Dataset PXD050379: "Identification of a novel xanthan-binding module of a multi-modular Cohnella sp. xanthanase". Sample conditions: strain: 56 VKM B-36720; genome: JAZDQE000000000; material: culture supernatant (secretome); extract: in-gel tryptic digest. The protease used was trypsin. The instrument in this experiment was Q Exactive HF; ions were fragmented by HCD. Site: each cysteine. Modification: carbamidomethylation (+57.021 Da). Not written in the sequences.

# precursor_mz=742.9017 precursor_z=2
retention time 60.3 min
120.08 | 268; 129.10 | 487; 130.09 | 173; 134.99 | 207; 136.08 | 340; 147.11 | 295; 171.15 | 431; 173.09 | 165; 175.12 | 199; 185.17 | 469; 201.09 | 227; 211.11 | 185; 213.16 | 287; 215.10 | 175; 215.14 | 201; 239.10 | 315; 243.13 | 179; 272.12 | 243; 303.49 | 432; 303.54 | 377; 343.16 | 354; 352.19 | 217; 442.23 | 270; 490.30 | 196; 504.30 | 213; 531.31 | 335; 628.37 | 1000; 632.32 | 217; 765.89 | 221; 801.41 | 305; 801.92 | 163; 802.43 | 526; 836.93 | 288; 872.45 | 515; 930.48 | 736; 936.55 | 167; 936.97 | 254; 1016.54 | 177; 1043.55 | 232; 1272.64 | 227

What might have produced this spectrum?
VLNDIQGLYFFR
Estimated confidence: confident, 99%

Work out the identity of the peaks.
120.08 = imm. F, 136.08 = imm. Y, 175.12 = y1, 185.17 = a2, 213.16 = b2, 343.16 = int LND, 442.23 = b4, 632.32 = y4, 802.43 = y6, 930.48 = y7, 1016.54 = b9, 1043.55 = y8, 1272.64 = y10